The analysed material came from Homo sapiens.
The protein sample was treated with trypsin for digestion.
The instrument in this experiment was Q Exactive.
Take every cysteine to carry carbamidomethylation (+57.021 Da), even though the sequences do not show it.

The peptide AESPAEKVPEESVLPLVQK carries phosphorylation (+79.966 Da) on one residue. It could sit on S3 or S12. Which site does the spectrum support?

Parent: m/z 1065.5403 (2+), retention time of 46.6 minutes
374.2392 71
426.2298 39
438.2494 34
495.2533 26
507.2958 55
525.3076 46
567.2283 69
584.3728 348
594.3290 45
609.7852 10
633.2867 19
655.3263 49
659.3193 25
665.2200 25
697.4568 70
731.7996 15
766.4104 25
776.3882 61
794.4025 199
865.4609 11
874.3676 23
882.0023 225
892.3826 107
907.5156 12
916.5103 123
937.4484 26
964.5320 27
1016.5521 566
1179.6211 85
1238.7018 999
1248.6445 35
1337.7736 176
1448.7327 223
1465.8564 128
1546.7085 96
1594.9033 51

The peptide is AES[+79.9663]PAEKVPEESVLPLVQK; the site is S3. S3 accounts for y16^2+ at 882.0023, y11 at 1238.7018 and y12 at 1337.7736, which S12 cannot do.

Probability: 99%
Matched peaks: 374.2392 [y3], 584.3728 [y5], 697.4568 [y6], 1238.7018 [y11], 1337.7736 [y12], 1465.8564 [y13], 1594.9033 [y14], 882.0023 [y16^2+], 665.2200 [b6], 892.3826 [b8], 1546.7085 [b14], 916.5103 [y17-H3PO4^2+], 794.4025 [b8-H3PO4], 874.3676 [b8-H2O], 1448.7327 [b14-H3PO4], 1016.5521 [prec-H3PO4^2+], 525.3076 [int. PAEKV], 655.3263 [int. PEESVL]